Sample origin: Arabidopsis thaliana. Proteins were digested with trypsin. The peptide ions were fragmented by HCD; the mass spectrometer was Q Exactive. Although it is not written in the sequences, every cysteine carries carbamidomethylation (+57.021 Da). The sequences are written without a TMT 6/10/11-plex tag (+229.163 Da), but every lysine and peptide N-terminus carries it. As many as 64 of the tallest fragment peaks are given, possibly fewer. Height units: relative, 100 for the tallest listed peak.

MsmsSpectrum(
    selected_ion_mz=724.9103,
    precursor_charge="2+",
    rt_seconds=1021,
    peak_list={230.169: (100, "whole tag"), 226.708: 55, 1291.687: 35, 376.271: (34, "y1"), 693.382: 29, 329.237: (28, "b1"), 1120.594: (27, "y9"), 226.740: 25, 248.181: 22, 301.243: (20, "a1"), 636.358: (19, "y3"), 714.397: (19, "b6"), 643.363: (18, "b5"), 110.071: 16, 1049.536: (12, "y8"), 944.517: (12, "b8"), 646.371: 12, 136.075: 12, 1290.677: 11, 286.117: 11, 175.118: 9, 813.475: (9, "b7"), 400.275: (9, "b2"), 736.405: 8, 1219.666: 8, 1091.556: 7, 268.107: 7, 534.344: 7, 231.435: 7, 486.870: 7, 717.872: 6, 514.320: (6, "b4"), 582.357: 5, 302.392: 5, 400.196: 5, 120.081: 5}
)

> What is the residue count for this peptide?
Number of residues: 10.

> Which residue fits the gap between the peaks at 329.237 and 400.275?
For a gap of 71.038, the match is alanine (A), with residue mass 71.037.

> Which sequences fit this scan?
VAGGEAVMEK
Assignment confidence: firm, 99%

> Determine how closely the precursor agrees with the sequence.
The calculated m/z is 724.9128, so the error is -3.4 ppm.

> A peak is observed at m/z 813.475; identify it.
At m/z 813.475: b7, corresponding to the first 7 residues (VAGGEAV), charge 1+.

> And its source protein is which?
DJ-1 protein homolog E (DJ1E, Q9ZV19), residues 355 to 364; the same sequence is also encoded elsewhere (other genes: 2).